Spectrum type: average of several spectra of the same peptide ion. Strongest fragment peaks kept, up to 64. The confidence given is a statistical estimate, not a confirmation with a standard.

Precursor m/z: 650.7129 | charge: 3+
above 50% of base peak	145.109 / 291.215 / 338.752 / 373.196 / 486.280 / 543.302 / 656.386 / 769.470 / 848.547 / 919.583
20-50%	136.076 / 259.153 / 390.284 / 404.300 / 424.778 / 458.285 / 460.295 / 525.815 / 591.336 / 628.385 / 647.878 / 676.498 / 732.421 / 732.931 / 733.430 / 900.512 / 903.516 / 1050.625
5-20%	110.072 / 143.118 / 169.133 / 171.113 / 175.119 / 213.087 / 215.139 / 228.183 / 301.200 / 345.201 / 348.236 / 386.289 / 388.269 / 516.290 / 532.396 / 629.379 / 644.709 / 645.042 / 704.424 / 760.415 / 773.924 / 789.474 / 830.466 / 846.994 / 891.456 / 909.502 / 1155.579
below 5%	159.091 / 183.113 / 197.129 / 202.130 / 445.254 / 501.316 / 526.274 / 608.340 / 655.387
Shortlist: {"[+144.1021]-NNIGILMMAGDK[+144.1021]IK[+144.1021]": "99%"}
Molecular formula: C77[13C]9H152N21[15N]3O22S2
Order taken from the database: G10-D11
Matched peaks: 656.386 [b5], 291.215 [y1], 338.752 [y3^2], 543.302 [b4], 769.470 [b6], 919.583 [y6], 848.547 [y5], 145.109 [whole tag], 373.196 [b2], 486.280 [b3], 676.498 [y3], 591.336 [y8^2], 733.430 [y11^2 iso1], 404.300 [y2], 732.931 [y11^2], 647.878 [y9^2], 1050.625 [y7], 525.815 [y7^2], 458.285 [a3], 460.295 [y6^2], 628.385 [a5], 259.153 [b1], 900.512 [b7], 424.778 [y5^2], 645.042 [parent-NH3^3], 704.424 [y10^2], 773.924 [b12^2], 629.379 [a5 iso1], 644.709 [parent-H2O^3], 789.474 [y12^2], 516.290 [internal AGDK[+144.1021]], 143.118 [internal IG-CO], 345.201 [a2], 171.113 [internal IG], 830.466 [b13^2], 386.289 [y2-H2O], 445.254 [internal GDK[+144.1021]], 501.316 [internal DK[+144.1021]I], 526.274 [b4-NH3]

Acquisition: Origin (species): Plasmodium falciparum. Ion dissociation was performed by HCD.